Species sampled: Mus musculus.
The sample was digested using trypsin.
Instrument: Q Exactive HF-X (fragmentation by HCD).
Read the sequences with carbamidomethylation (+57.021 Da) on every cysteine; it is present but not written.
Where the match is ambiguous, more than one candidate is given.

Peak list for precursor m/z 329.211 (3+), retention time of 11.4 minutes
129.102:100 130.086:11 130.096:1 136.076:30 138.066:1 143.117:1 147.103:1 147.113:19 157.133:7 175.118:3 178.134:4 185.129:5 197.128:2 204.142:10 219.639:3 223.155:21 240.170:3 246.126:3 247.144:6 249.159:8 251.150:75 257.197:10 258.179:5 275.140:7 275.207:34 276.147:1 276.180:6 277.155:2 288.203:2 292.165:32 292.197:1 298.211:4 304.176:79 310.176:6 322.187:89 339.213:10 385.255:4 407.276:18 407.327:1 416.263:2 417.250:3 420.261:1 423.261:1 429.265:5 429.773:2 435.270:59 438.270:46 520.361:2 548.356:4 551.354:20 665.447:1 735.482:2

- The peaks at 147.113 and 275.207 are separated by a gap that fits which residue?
  The gap is 128.094, which matches lysine (K), residue mass 128.095.

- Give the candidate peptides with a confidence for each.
  HLAILYKK, probability 99%

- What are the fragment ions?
  129.10 y1-H2O
322.19 b3
304.18 b3-H2O
251.15 b2
435.27 b4
438.27 y3
275.21 y2
292.17 internal-YK
136.08 imm(Y)
223.16 a2
551.35 y4
147.11 y1
407.28 a4
130.09 y1-NH3
257.20 y2-H2O
249.16 internal-LY-CO
157.13 internal-LA-CO
276.18 y4²⁺
185.13 internal-LA
258.18 y2-NH3
548.36 b5
298.21 internal-LAI
219.64 y3²⁺
277.16 internal-LY
520.36 a5
420.26 b7²⁺

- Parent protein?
  Nephrocystin-3 (Nphp3, Q7TNH6), residues 1177 to 1184.

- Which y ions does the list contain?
  y1, y2, y3 and y4.

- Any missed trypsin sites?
  1 altogether: after K7.

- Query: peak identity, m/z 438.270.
  The peak at m/z 438.270 is the ion y3, which here means the last 3 residues (YKK), charge 1+.